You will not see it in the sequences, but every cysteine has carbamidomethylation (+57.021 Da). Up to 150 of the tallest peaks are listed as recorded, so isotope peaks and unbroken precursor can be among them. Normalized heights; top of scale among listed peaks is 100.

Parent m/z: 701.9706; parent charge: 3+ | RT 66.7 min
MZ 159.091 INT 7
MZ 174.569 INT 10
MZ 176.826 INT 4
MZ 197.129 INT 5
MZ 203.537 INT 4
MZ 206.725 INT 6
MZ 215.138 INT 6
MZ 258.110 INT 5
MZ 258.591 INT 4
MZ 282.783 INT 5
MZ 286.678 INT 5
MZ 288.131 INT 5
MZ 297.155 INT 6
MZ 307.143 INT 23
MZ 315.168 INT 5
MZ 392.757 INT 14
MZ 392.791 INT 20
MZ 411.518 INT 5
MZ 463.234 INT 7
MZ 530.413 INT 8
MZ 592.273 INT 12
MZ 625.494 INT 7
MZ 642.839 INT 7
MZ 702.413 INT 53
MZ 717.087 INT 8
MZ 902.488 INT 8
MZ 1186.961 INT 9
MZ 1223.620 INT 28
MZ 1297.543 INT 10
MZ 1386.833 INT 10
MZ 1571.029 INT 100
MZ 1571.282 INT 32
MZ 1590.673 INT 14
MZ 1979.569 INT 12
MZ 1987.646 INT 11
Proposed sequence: TWSDYETVEQCLEGVCK, probability 0.90
Molecular formula: C89H134N22O33S2; Monoisotopic mass: 2102.8925 Da; Mass error: -1.2 ppm; Share of listed intensity explained: 11%; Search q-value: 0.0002; Protein: Enhancer of rudimentary homolog (G4VJD9); Observed mass: 2102.890 Da; Residues the ladder does not order: T1-W2, S3-L12, G14-V15, C16-K17
Peak assignments: y2 307.143 | y4 463.234 | y5 592.273 | b2 288.131 | Imm-W 159.091

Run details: The sample under study is from Schistosoma mansoni. Sample conditions: material: esophageal fragment of adult worm; time: adult, 45 days after mouse infection. Enzymatic digestion was performed using trypsin. MS instrument: Q Exactive HF.